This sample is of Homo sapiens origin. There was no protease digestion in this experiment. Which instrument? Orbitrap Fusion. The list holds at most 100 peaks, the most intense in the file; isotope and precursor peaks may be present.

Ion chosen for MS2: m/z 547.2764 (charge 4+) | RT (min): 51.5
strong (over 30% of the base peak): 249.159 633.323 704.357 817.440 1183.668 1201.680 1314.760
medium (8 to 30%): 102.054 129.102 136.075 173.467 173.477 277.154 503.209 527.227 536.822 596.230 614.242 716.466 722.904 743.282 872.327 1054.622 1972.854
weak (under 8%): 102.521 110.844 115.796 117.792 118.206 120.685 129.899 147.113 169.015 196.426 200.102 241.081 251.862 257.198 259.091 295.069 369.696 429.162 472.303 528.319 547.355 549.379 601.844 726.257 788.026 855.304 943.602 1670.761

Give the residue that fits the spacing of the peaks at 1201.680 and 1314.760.
The two peaks differ by 113.080; this matches leucine or isoleucine (L/I), residue mass 113.084.

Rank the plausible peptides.
SPDEGQEELEEVQAELKKK
Confidence: very high

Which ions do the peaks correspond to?
y1 +K 147.113, y6 716.466, y8 +VQ 943.602, y8^2+ 472.303, y9^2+ +E 536.822, y10 +E 1201.680, y11 +L 1314.760, b4 429.162, b6 +GQ 614.242, b7 +E 743.282, b8 +E 872.327, y1-H2O 129.102, y2-H2O 257.198, y9-H2O 1054.622, y10-H2O 1183.668, b6-H2O 596.230, b7-NH3 726.257, b8-NH3 855.304, immonium E 102.054

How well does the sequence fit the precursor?
The theoretical m/z is 547.2760, which gives an error of +0.7 ppm.

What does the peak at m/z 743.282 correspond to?
m/z 743.282 = b7; the first 7 residues (SPDEGQE), charge 1+.

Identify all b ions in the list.
b4, b6, b7 and b8.

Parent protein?
Putative divalent cation/proton antiporter TMEM165 (TMEM165, Q9HC07), residues 182 to 200.